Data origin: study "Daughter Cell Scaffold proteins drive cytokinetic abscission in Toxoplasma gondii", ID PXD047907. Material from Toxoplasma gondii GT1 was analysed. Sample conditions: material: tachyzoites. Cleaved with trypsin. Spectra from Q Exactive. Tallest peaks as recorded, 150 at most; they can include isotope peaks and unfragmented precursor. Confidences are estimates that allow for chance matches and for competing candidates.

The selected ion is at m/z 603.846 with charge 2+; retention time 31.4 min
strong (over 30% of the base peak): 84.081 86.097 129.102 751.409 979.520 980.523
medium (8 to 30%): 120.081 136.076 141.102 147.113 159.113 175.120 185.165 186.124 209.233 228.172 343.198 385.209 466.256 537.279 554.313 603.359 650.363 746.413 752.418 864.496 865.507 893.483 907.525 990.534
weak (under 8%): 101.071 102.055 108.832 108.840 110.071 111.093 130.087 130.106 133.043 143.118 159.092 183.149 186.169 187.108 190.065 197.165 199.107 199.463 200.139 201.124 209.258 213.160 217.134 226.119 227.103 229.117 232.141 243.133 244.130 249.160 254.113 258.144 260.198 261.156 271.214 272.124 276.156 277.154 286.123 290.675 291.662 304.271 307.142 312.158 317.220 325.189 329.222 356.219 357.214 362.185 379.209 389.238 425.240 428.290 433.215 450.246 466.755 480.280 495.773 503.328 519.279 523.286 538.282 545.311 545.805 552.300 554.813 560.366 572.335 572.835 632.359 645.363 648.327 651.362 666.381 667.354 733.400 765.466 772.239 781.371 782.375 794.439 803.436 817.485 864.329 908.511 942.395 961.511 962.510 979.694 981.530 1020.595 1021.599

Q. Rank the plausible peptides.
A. VKDLTLSAFGR, 99%

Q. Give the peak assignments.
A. 979.52 y9, 751.41 y7, 84.08 imm. K-NH3, 86.10 imm. L/I, 980.52 y9 13C, 864.50 y8, 650.36 y6, 537.28 y5, 554.31 y10++, 228.17 b2, 343.20 b3, 752.42 y7 13C, 120.08 imm. F, 175.12 y1, 865.51 y8 13C, 554.81 y10++ 13C, 651.36 y6 13C, 450.25 y4, 961.51 y9-H2O, 325.19 b3-H2O, 545.31 y10-H2O++, 632.36 y6-H2O, 357.21 int(KDL), 538.28 y5 13C, 981.53 y9 13C2, 962.51 y9-H2O 13C, 362.19 y3-NH3, 379.21 y3, 545.81 y10-NH3++, 433.22 y4-NH3, 232.14 y2, 733.40 y7-H2O

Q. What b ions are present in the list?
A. b2 and b3.

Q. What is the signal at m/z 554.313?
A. The ion y10++ gives the peak at m/z 554.313; it corresponds to the last 10 residues (KDLTLSAFGR), charge 2+.

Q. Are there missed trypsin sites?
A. Yes: after K2 (1 in all).

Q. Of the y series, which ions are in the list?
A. y1, y2, y3, y4, y5, y6, y7, y8, y9 and y10.